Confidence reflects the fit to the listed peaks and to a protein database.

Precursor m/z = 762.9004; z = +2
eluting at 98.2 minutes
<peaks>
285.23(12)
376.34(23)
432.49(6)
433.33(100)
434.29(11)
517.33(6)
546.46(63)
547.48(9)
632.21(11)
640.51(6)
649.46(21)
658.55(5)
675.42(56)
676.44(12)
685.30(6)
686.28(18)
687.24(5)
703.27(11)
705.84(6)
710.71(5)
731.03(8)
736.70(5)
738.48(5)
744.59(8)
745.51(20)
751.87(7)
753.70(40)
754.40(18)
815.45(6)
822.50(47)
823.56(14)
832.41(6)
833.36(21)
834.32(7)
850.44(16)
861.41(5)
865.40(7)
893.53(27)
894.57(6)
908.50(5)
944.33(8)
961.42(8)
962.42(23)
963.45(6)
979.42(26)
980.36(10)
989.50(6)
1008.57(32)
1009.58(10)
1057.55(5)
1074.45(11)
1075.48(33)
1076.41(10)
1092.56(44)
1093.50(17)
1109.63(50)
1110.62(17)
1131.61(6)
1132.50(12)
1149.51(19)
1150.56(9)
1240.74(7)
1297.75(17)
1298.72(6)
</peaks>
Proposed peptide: NLGMTDAFELGK[+229.1629]
Est. probability: 99%
PTMs: a TMT 6/10/11-plex tag on K12 | Elemental formula: C64[13C]4H110N15[15N]O21S | Precursor error: +0.4 ppm | Matched intensity: 88% | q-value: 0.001 | Protein: Serpin B6 (SERPINB6, P35237) | Location: 288-299 | Measured neutral mass: 1523.786 Da | Order not fixed by the main ion series: none
Peak labels: {"433.33": "y(2)", "546.46": "y(3)", "675.42": "y(4)", "1109.63": "y(8)", "822.50": "y(5)", "1092.56": "b(10)", "753.70": "parent-H2O++", "1075.48": "b(10)-NH3", "1008.57": "y(7)", "893.53": "y(6)", "979.42": "b(9)", "962.42": "b(9)-NH3", "376.34": "y(1)", "649.46": "y(10)++", "833.36": "b(8)-NH3", "1149.51": "b(11)", "686.28": "b(7)-NH3", "1093.50": "b(10) isotope", "1297.75": "y(10)", "1110.62": "y(8) isotope", "850.44": "b(8)", "823.56": "y(5) isotope", "1132.50": "b(11)-NH3", "285.23": "b(3)", "676.44": "y(4) isotope", "1074.45": "b(10)-H2O", "632.21": "b(6)", "703.27": "b(7)", "434.29": "y(2) isotope", "980.36": "b(9) isotope", "1076.41": "b(10)-NH3 isotope", "1009.58": "y(7) isotope", "1150.56": "b(11) isotope", "547.48": "y(3) isotope", "961.42": "b(9)-H2O", "834.32": "b(8)-NH3 isotope", "1240.74": "y(9)", "963.45": "b(9)-NH3 isotope", "832.41": "b(8)-H2O", "894.57": "y(6) isotope", "705.84": "y(11)++", "1298.72": "y(10) isotope", "1131.61": "b(11)-H2O", "685.30": "b(7)-H2O", "517.33": "b(5)", "658.55": "y(4)-NH3", "687.24": "b(7)-NH3 isotope"}

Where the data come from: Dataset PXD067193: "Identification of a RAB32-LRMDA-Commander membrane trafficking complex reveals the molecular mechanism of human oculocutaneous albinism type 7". The sample originates from Homo sapiens. Conditions of this sample: material: GFP-trap pulldown from cultured cells; treatment: GFP-trap pull-down; method: TMT 10plex, high-pH fractionated, SPS-MS3, Proteome Discoverer result file. Protein digestion was performed with trypsin. The data were collected using CID fragmentation. The fragment scans are low resolution (about ±0.5 m/z).